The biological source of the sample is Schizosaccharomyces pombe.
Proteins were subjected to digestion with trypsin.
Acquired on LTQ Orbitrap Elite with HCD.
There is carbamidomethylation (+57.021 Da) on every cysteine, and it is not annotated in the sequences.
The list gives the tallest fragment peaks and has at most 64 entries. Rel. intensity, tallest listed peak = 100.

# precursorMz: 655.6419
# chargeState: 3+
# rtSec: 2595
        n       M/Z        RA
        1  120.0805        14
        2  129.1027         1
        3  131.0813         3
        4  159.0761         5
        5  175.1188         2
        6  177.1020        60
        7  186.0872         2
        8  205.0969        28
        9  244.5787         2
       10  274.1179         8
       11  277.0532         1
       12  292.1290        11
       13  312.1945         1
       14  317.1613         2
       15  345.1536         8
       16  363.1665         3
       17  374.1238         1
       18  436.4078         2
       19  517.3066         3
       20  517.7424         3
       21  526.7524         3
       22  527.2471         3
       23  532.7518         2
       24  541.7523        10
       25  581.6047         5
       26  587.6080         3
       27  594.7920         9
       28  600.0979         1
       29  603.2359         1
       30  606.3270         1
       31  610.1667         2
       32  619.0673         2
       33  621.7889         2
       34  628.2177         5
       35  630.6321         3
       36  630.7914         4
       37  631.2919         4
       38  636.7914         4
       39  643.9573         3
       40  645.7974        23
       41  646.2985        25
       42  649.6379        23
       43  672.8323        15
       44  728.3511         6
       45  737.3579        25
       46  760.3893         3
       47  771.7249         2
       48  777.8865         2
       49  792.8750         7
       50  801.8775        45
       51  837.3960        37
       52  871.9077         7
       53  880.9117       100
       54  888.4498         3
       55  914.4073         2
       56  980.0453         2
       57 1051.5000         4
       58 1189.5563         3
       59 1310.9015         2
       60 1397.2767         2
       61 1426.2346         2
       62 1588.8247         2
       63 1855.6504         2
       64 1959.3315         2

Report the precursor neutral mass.
In daltons, 1963.904, from (m/z − 1.00728) × 3.

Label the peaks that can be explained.
120.0805: imm F
131.0813: int(SA-CO)
159.0761: int(SA)
175.1188: y1
177.1020: a2
205.0969: b2
274.1179: b3-H2O
292.1290: b3
345.1536: b4-H2O
363.1665: b4
517.3066: y4
517.7424: y8-NH3^2
587.6080: y15^3
594.7920: y9^2
603.2359: b6-H2O
649.6379: precursor-H2O^3
672.8323: y11^2
728.3511: y12-H2O^2
737.3579: y12^2
760.3893: y6
792.8750: y13-H2O^2
801.8775: y13^2
837.3960: y14^2
871.9077: y15-H2O^2
880.9117: y15^2
888.4498: y7
914.4073: b9
1051.5000: y8

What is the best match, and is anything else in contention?
GFSAEEGVHYQNETIQR
Assignment confidence: 0.99